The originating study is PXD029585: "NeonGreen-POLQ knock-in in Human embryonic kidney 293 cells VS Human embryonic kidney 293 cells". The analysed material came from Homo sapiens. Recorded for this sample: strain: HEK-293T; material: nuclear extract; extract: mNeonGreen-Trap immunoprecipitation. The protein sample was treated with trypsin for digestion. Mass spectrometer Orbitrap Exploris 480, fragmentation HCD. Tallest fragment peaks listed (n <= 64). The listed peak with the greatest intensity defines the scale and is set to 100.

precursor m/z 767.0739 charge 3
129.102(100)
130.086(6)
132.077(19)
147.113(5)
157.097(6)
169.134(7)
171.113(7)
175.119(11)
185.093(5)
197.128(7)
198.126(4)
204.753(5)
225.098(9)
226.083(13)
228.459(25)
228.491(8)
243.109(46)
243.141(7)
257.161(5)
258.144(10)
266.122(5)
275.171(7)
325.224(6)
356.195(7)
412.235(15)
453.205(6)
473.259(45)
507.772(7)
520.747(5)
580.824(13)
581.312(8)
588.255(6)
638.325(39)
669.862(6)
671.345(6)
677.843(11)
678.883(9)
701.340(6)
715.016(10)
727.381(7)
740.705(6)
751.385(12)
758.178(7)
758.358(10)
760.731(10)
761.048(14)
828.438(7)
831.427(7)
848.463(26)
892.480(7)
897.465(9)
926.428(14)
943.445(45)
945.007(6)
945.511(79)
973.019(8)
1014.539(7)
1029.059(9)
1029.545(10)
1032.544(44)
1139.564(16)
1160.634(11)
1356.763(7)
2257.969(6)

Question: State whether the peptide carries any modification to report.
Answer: No, none.

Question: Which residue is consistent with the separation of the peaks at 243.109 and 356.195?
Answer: Subtraction gives 113.086, which matches the residue mass of leucine or isoleucine (L/I) (113.084).

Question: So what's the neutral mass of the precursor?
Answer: Multiplying (m/z − 1.00728) by 3 gives a neutral mass of 2298.200 Da.

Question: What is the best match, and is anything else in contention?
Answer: NQLNKETDPVKSPPLPEHQK (99%)

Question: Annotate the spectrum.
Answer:
129.102  y1-H2O
130.086  y1-NH3
147.113  y1
157.097  SP-CO internal
169.134  PV-CO internal
185.093  SP internal
197.128  PV internal
225.098  b2-H2O
226.083  b2-NH3
243.109  b2
257.161  y2-H2O
258.144  y2-NH3
266.122  HQ internal
275.171  y2
325.224  PVK internal
356.195  b3
412.235  y3
453.205  b4-NH3
473.259  y8++
507.772  y9-H2O++
520.747  b9++
580.824  y10++
581.312  b5-NH3
638.325  y5
671.345  PPLPEH internal
677.843  b12++
678.883  y12++
727.381  b6
831.427  y7-NH3
848.463  y7
926.428  b8-NH3
943.445  b8
945.511  y8
1014.539  y9-H2O
1029.059  y18++
1032.544  y9
1139.564  b10
1160.634  y10
1356.763  y12

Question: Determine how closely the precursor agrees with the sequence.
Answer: The deviation from the calculated m/z of 767.0729 is +1.3 ppm.

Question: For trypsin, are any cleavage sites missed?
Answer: 2 found, after K5 and K11.